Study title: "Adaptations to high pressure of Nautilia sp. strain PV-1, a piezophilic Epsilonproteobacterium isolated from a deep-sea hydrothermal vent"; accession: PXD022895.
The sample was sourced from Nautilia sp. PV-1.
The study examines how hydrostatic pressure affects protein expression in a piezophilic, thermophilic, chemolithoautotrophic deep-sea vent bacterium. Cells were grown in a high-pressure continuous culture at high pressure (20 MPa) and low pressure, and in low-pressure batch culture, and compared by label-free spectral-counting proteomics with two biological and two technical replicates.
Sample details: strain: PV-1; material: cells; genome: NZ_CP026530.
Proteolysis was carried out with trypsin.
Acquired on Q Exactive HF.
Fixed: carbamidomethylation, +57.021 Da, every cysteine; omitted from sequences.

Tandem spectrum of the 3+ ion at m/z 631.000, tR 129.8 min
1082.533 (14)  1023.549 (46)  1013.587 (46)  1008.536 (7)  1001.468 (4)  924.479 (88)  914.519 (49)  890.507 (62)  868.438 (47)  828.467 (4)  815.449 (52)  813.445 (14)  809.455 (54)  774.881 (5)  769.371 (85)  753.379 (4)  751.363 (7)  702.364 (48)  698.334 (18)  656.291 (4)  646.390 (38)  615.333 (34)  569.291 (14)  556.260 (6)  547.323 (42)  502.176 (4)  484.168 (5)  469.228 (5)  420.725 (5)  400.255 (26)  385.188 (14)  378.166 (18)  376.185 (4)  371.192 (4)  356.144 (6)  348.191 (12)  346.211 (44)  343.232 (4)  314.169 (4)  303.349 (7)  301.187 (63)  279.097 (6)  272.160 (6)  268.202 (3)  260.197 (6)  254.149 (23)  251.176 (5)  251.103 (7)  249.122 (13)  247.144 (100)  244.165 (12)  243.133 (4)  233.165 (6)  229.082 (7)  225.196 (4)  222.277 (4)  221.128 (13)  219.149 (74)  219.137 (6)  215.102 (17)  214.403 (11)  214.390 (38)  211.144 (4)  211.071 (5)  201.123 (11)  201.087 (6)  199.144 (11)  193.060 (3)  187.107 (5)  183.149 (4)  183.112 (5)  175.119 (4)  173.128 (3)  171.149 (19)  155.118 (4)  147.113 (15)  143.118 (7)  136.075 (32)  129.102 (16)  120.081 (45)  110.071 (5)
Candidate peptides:
1) [+26.0157]-IKEGDEAVVDYVFVGPK: favoured
Observed mass: 1889.978 Da
Fragment annotation: 120.081 -> immonium F, 129.102 -> y1-H2O, 136.075 -> immonium Y, 147.113 -> y1, 171.149 -> int. VV-CO, 187.107 -> int. VD-CO, 199.144 -> int. VV, 201.087 -> int. EA, 215.102 -> int. VD, 219.149 -> int. VF-CO, 244.165 -> y2, 247.144 -> int. VF, 251.103 -> int. DY-CO, 251.176 -> b2-NH3, 254.149 -> int. VGP, 268.202 -> b2, 279.097 -> int. DY, 301.187 -> y3, 314.169 -> int. VVD, 346.211 -> int. VFV, 376.185 -> b7-H2O^2, 378.166 -> int. VDY, 385.188 -> b7^2, 400.255 -> y4, 547.323 -> y5, 569.291 -> b5, 646.390 -> y6, 698.334 -> b6, 751.363 -> b7-H2O, 769.371 -> b7, 809.455 -> y7, 868.438 -> b8, 924.479 -> y8, 1023.549 -> y9, 1082.533 -> b10